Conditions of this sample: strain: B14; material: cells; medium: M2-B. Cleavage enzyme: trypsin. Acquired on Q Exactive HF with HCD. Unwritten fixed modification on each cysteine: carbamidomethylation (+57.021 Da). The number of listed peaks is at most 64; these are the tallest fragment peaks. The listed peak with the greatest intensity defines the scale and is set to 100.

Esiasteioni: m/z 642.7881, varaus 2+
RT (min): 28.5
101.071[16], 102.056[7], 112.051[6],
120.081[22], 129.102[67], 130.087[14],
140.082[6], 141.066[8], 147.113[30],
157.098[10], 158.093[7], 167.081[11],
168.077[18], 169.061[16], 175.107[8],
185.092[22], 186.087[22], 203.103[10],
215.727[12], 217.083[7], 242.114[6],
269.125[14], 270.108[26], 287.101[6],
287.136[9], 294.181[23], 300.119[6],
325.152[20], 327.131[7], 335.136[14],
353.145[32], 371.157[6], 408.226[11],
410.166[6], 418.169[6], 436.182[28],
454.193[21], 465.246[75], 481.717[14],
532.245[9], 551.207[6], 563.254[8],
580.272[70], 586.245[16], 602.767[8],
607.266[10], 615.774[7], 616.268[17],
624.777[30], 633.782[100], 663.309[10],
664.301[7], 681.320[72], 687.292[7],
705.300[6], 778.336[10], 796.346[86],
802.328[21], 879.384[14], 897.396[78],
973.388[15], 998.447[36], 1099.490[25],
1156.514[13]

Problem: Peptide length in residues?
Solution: Peptide length = 12 residues.

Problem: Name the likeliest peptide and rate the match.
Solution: QGTTTDTDGNFK
Certainty: secure, 99%
Other possibilities: none close

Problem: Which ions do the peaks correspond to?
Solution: 101.071 = a_1 | 120.081 = F immonium | 129.102 = y_1-H2O | 130.087 = y_1-NH3 | 147.113 = y_1 | 158.093 = a_2 | 168.077 = b_2-H2O | 169.061 = b_2-NH3 | 175.107 = internal-TT-CO | 185.092 = internal-TT-H2O | 186.087 = b_2 | 203.103 = internal-TT | 217.083 = internal-TD | 269.125 = b_3-H2O | 270.108 = b_3-NH3 | 287.101 = internal-DGN | 287.136 = b_3 | 294.181 = y_2 | 371.157 = b_4-NH3 | 408.226 = y_3 | 465.246 = y_4 | 563.254 = y_5-NH3 | 580.272 = y_5 | 586.245 = b_6-H2O | 633.782 = p-H2O++ | 663.309 = y_6-H2O | 664.301 = y_6-NH3 | 681.320 = y_6 | 687.292 = b_7-H2O | 705.300 = b_7 | 778.336 = y_7-H2O | 796.346 = y_7 | 802.328 = b_8-H2O | 879.384 = y_8-H2O | 897.396 = y_8 | 973.388 = b_10-H2O | 998.447 = y_9 | 1099.490 = y_10 | 1156.514 = y_11

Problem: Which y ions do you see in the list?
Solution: y1, y2, y3, y4, y5, y6, y7, y8, y9, y10 and y11.

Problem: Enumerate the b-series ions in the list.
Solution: b2, b3 and b7.